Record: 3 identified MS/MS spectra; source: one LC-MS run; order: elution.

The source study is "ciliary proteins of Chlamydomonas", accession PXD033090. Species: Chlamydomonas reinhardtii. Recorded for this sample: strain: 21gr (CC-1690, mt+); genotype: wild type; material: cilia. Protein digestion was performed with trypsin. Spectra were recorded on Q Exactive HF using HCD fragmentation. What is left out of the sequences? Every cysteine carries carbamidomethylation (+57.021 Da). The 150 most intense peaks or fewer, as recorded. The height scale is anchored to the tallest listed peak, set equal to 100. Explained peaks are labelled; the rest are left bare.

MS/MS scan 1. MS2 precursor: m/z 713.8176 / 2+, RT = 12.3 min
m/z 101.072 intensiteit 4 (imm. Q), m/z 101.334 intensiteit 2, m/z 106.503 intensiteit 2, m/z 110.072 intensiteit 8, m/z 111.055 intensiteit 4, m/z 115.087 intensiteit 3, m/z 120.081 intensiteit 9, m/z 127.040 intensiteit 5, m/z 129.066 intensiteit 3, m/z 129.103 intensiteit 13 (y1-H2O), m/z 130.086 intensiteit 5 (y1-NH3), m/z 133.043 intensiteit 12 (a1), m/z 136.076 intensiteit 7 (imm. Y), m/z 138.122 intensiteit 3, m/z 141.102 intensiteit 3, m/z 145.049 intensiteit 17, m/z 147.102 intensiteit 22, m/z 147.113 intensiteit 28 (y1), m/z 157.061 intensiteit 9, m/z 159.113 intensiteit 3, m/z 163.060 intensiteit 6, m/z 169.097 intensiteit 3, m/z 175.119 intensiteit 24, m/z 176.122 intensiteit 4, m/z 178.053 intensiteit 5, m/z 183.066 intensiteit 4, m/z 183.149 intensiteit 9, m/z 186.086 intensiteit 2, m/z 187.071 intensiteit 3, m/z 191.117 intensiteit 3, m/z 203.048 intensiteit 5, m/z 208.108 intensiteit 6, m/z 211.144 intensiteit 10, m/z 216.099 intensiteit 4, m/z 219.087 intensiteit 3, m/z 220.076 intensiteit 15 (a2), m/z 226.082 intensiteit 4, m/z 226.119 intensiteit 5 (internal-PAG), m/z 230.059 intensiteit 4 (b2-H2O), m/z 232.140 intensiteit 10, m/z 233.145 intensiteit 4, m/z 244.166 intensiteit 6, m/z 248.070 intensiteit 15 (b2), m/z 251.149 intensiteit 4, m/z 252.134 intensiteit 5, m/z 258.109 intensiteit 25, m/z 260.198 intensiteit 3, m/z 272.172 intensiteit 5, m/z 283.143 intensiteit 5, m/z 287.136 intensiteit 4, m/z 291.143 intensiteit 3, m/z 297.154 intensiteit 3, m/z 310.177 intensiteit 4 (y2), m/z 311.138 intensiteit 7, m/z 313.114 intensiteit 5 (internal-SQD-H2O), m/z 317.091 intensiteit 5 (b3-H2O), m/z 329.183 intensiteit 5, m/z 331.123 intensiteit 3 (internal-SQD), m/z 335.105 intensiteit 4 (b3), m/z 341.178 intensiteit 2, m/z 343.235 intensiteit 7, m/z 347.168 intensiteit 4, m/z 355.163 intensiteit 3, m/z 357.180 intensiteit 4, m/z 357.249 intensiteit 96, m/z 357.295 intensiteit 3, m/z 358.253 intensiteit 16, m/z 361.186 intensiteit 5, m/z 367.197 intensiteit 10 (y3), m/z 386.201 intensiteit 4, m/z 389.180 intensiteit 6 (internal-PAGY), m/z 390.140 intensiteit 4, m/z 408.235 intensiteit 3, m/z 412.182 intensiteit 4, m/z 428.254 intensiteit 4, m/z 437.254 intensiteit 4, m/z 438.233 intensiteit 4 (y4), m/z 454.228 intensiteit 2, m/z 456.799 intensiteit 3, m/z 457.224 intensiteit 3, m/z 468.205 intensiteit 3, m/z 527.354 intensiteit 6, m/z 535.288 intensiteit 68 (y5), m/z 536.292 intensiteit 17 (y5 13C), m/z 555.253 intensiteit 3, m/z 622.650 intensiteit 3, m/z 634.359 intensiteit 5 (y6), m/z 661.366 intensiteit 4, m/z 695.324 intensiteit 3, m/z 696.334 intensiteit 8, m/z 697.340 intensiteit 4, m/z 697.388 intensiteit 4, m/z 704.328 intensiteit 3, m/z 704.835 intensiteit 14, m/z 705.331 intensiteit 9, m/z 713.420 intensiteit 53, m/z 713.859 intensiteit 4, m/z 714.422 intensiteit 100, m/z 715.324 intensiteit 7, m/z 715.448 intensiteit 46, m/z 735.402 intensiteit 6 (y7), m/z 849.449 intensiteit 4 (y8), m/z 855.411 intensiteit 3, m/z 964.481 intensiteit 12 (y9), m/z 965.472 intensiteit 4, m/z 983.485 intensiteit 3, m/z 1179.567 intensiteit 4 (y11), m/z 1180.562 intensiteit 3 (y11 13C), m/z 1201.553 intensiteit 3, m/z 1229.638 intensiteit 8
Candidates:
  CSSQDNTVPAGYK, 99%
Monoisotopic mass: 1425.6194 Da
Source protein: Calcium-dependent protein kinase (CHLRE_19g750597v5, A0A2K3CND8)
Location: 4-16
Species: Chlamydomonas reinhardtii
Termini: one end was not made by the enzyme

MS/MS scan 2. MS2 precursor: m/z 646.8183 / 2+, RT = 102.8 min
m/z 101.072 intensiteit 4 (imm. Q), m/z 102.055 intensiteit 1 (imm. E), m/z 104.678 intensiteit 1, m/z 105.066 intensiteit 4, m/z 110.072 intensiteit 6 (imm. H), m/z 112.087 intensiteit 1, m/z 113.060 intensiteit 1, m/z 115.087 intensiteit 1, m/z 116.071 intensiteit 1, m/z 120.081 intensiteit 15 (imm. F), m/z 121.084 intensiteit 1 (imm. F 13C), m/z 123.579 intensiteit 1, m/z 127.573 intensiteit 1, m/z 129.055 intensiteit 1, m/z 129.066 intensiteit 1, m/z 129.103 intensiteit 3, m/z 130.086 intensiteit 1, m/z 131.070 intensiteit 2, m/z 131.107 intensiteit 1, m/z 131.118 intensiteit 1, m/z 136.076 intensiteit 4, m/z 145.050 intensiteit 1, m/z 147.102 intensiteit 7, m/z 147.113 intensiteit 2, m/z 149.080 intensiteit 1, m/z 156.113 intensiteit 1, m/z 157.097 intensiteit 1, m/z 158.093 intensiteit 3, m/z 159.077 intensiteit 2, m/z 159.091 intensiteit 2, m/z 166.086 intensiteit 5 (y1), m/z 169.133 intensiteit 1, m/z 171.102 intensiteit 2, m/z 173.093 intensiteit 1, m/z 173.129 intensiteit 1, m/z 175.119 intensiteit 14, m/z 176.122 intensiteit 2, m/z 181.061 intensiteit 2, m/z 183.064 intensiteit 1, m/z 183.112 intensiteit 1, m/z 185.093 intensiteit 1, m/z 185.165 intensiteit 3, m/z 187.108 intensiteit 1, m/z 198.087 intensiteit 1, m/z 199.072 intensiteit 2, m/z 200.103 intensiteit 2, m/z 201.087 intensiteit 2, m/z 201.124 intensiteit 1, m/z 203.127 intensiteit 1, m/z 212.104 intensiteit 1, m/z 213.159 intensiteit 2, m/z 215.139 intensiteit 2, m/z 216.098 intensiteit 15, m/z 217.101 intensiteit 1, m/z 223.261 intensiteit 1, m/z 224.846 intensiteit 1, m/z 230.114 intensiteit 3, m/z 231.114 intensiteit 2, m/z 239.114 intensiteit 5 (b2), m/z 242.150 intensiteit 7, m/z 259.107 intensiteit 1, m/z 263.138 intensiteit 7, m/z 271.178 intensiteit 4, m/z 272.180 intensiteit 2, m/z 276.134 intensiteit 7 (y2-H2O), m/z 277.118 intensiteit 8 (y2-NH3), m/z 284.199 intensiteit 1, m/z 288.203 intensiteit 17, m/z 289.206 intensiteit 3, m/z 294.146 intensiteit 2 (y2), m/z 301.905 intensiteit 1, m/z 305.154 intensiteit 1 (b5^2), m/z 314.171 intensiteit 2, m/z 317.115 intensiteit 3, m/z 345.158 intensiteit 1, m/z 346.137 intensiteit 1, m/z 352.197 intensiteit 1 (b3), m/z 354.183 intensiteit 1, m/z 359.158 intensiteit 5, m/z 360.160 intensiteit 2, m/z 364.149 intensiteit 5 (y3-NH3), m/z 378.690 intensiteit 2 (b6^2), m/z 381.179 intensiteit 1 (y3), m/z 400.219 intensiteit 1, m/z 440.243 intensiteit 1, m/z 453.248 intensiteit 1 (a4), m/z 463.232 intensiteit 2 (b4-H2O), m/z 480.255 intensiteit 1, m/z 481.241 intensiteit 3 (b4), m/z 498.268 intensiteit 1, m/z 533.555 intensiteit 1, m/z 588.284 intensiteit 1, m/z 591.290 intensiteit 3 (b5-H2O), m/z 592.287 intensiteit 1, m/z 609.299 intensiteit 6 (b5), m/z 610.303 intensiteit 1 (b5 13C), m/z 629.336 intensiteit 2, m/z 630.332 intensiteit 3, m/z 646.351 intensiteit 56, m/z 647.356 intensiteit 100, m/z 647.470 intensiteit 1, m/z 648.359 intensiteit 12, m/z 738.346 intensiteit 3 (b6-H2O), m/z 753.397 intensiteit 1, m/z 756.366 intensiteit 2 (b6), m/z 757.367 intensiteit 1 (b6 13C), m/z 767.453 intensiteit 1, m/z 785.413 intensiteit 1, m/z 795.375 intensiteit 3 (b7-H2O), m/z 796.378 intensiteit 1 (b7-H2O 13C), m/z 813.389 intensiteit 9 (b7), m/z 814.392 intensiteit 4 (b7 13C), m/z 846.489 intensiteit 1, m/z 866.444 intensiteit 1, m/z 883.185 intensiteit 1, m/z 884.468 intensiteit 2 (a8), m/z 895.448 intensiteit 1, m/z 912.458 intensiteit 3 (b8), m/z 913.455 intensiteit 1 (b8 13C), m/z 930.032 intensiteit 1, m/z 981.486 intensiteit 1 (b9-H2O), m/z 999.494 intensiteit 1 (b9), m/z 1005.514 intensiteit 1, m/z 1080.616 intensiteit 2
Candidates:
  HTLEQFGVSQF, 99%
Monoisotopic mass: 1291.6197 Da
Source protein: Uncharacterized protein (CHLRE_12g509100v5, A8IKF1)
Location: 137-147
Species: Chlamydomonas reinhardtii
Termini: one end was not made by the enzyme

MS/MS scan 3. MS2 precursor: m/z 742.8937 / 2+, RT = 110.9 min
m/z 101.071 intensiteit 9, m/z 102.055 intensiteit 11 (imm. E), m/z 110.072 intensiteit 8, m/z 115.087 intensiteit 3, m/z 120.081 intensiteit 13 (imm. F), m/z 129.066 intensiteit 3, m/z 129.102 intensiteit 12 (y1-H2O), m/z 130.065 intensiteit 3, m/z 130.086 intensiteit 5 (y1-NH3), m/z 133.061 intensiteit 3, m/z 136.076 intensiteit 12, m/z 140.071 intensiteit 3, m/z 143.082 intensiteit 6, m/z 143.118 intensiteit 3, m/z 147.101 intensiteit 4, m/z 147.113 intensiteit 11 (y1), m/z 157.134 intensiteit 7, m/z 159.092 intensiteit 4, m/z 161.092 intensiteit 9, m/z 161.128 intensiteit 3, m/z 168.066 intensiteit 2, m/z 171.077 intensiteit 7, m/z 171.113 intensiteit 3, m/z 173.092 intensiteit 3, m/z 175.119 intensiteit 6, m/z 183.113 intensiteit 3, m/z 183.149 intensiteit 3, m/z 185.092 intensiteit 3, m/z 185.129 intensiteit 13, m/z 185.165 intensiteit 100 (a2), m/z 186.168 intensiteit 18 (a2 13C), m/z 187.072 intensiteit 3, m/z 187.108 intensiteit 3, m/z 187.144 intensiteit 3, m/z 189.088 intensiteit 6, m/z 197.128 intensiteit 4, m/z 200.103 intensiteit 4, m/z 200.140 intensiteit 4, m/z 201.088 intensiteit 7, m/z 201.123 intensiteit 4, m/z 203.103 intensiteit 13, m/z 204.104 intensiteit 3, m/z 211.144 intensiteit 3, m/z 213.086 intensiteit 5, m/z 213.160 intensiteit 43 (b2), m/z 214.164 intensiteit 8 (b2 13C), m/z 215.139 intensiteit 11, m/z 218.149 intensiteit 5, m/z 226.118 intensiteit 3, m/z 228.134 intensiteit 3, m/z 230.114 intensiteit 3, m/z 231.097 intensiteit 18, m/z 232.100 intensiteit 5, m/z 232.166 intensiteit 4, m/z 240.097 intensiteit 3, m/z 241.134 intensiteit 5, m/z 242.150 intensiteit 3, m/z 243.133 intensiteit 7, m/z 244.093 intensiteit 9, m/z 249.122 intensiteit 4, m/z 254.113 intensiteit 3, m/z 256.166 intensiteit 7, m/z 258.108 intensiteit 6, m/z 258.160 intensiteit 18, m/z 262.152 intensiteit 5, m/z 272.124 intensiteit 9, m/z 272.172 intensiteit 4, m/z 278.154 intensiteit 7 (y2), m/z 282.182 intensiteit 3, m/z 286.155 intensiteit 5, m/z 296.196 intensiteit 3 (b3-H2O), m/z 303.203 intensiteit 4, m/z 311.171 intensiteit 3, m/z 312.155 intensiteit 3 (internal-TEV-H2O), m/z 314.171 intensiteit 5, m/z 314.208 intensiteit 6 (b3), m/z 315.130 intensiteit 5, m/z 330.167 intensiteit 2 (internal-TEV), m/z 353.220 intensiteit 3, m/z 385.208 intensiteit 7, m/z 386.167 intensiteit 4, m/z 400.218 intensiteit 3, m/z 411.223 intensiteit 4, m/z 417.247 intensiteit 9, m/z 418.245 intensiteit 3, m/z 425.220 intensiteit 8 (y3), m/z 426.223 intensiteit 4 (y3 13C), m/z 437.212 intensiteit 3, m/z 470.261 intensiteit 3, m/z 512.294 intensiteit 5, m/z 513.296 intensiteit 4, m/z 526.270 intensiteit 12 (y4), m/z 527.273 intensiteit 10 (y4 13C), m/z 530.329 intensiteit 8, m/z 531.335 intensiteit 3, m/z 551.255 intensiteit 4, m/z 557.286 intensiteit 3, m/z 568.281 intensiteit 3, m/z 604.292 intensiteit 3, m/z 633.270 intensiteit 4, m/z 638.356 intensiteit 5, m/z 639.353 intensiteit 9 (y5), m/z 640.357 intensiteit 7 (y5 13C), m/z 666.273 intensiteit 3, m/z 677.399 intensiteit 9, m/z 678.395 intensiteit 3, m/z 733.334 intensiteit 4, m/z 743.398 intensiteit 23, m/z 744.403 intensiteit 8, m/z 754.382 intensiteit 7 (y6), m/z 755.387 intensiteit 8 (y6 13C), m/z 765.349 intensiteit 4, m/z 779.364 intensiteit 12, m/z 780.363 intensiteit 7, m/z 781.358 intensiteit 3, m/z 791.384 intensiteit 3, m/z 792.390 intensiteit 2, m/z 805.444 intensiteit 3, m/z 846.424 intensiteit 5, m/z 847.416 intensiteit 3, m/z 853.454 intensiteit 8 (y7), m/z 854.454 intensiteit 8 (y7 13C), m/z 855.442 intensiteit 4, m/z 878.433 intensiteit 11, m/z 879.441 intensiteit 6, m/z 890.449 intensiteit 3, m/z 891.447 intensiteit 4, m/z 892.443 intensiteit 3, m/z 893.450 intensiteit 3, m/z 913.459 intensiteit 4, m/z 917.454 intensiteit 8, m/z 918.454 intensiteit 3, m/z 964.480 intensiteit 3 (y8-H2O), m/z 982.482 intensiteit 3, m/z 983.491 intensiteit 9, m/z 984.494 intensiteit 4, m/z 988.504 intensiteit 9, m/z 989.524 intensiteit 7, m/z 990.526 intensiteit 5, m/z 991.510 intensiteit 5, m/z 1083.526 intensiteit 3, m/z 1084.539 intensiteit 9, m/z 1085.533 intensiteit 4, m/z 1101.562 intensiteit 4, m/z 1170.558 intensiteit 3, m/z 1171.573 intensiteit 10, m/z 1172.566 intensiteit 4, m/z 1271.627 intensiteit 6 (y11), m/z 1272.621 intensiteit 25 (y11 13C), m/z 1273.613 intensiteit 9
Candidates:
  VITSTEVDITFMK at M+1, 99%
Monoisotopic mass: 1482.7640 Da
Source protein: Uncharacterized protein (CHLRE_02g147100v5, A8J0Z0)
Location: 43-55
Species: Chlamydomonas reinhardtii